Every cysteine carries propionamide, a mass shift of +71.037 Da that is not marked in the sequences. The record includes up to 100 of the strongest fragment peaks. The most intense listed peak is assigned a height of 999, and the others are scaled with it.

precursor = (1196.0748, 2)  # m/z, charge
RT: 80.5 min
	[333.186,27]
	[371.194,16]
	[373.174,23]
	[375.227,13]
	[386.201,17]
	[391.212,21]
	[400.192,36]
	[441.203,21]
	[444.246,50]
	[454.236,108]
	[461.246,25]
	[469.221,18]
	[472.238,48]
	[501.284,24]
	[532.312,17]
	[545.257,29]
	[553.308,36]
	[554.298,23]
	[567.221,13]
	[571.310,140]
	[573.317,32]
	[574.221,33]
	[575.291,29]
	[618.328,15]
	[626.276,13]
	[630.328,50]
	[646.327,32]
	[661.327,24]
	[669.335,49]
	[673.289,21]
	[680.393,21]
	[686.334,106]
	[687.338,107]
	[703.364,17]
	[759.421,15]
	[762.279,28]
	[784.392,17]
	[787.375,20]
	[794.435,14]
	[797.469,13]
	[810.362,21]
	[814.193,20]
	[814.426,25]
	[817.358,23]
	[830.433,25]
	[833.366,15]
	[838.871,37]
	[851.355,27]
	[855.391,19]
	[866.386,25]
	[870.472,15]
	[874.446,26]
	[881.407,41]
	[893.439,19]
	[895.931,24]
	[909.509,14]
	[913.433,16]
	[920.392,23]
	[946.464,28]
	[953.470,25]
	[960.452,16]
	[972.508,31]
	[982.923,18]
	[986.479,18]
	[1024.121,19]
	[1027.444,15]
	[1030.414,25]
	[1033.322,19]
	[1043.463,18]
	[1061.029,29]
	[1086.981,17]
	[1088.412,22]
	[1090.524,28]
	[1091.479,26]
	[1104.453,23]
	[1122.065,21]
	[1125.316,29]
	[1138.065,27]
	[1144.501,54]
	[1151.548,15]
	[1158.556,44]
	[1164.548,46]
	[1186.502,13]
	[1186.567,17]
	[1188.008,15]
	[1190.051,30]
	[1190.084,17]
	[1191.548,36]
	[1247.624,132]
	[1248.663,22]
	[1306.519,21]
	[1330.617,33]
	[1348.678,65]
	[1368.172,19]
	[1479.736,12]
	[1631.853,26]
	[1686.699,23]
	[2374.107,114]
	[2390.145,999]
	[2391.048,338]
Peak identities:
333.186: y3
373.174: b4
444.246: a5
454.236: b5-H2O
461.246: y4
472.238: b5
553.308: b6-H2O
571.310: b6
575.291: y5
646.327: y6
686.334: b7
759.421: y7
874.446: y8
960.452: y17^2
1043.463: b10
1144.501: b11
1151.548: y21-H2O^2
1247.624: y11
1348.678: y12
1479.736: y13
Suggested sequence: AAETVVDPEMTPYLDIANQTGR 99%
Modifications: none
Formula: C102H163N27O37S
Calculated monoisotopic mass: 2390.1424 Da
Mass error: -3.1 ppm
Bond coverage: 13 of 21
Source protein: NEDD8 ultimate buster 1 (NUB1, Q9Y5A7)
Measured neutral mass: 2390.135 Da

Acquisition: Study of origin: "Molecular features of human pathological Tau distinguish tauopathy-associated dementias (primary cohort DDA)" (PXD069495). Taxonomy: Homo sapiens. Recorded for this sample: material: cerebral cortex; clinical group: Alzheimer disease; extract: sarkosyl-insoluble fraction. Digestion was done with trypsin. Instrument = timsTOF Pro.